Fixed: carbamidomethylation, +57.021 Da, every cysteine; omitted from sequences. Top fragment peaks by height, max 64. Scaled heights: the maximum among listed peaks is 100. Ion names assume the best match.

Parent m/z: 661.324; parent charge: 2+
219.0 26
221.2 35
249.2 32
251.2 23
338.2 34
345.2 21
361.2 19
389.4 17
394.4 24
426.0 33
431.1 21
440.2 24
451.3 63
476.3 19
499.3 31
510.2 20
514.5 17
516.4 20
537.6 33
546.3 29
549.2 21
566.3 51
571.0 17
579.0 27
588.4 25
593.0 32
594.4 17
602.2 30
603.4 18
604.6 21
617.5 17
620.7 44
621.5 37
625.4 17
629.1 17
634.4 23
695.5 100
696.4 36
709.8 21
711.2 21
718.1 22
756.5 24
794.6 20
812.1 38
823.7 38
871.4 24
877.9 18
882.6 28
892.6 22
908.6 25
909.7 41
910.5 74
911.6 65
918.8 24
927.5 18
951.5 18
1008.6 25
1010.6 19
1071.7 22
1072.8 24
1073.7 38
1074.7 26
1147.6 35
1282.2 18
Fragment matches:
  221.2 a2
  249.2 b2
  338.2 y2
  451.3 y3
  499.3 b4
  537.6 y8^2
  566.3 y4
  695.5 y5
  696.4 y5 isotope
  756.5 b6
  823.7 y6
  871.4 b7
  910.5 y7
  1073.7 y8
  1074.7 y8 isotope
  1147.6 b9
Peptide: FTYSKEDIYR, 99%
Mods: none; Chemical formula: C61H88N14O19; Bond coverage: 8 of 9; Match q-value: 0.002; Observed mass: 1320.633 Da

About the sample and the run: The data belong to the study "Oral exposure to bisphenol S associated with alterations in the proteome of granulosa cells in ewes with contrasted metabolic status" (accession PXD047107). Biological source: Ovis aries. The study examines how chronic oral bisphenol S exposure (0 or 50 µg/kg/day) affects the granulosa cell proteome of ewes on restricted or well-fed diets, in a 2x2 design with 4 pooled biological replicates per group. Sample details: strain: Ile-de-France; material: granulosa cells from preovulatory follicles; fraction: gel band 4. Digestion: trypsin. Acquisition instrument: LTQ Orbitrap Velos. MS2 resolution: low (0.5 m/z tolerance).